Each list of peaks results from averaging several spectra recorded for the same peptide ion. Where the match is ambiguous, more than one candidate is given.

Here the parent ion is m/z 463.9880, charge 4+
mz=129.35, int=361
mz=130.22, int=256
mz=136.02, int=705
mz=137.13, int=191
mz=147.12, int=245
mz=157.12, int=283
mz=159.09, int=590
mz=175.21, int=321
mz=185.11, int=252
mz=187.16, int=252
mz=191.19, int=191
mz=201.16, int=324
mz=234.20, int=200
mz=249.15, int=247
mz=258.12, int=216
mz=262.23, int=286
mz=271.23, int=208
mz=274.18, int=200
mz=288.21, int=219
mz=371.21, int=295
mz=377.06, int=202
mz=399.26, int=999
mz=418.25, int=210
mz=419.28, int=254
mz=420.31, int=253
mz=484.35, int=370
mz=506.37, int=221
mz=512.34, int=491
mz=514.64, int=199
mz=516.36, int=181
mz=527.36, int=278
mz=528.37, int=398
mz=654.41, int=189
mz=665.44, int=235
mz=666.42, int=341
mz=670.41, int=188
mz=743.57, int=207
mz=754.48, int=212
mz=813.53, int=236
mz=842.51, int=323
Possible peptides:
  RNQILEAWGDHLSGEK, almost certain
Formula: C80H125N25O26
Matched intensity: 44%
Backbone bonds with an ion: 8 of 15
Assigned peaks:
- b2²⁺, 136.02
- y1, 147.12
- Imm-W, 159.09
- b2, 271.23
- a3, 371.21
- b3, 399.26
- a4, 484.35
- b4, 512.34
- y9²⁺, 514.64
- y14³⁺, 528.37
- y6, 670.41
- b6, 754.48
- y8, 842.51

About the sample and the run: Sample source (organism): Zea mays. Fragmentation = HCD. Fragment tolerance: 0.5 m/z.